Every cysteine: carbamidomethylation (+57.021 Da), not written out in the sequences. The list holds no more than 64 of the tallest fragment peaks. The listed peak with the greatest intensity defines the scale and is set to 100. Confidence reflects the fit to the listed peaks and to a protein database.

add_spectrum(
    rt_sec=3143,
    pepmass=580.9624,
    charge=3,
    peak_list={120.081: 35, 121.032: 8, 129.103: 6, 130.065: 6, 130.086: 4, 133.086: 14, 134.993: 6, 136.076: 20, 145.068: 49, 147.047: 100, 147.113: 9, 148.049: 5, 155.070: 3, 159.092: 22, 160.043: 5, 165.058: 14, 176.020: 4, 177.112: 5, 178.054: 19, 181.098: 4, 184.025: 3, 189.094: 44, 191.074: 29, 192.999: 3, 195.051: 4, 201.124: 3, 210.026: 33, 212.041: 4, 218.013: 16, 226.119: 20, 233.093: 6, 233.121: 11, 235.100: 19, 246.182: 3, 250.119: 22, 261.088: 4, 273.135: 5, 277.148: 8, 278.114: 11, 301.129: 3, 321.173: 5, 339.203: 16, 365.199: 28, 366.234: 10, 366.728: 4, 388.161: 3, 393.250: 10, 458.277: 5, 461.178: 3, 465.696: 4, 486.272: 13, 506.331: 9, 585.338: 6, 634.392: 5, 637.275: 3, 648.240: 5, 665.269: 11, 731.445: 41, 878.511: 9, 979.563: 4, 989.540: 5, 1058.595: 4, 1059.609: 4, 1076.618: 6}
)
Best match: NYSNWPTFPQIFVK (0.99)
Mods: none
Molecular formula: C85H117N19O21
Mass error: -1.0 ppm
Matched intensity: 35%
Cleavages seen: 10 of 13
Observed mass: 1739.865 Da
Assigned peaks: 120.081 is F immonium, 129.103 is y1-H2O+, 130.086 is y1-NH3+, 136.076 is Y immonium, 147.113 is y1+, 159.092 is W immonium, 246.182 is y2+, 250.119 is a2+, 261.088 is b2-NH3+, 278.114 is b2+, 339.203 is internal-PQI, 388.161 is internal-SNW, 393.250 is y3+, 461.178 is b4-H2O+, 486.272 is internal-FPQI, 506.331 is y4+, 585.338 is internal-PQIFV, 634.392 is y5+, 637.275 is a5+, 648.240 is b5-NH3+, 665.269 is b5+, 731.445 is y6+, 878.511 is y7+, 979.563 is y8+, 1058.595 is y9-H2O+, 1076.618 is y9+

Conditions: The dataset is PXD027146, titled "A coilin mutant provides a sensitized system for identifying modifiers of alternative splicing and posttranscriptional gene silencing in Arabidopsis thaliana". Sample: Arabidopsis thaliana. The sample: strain: Col-0; material: seedlings; time: 2 weeks old. The proteins had been digested by trypsin. The instrument was Q Exactive, and the fragmentation method was HCD.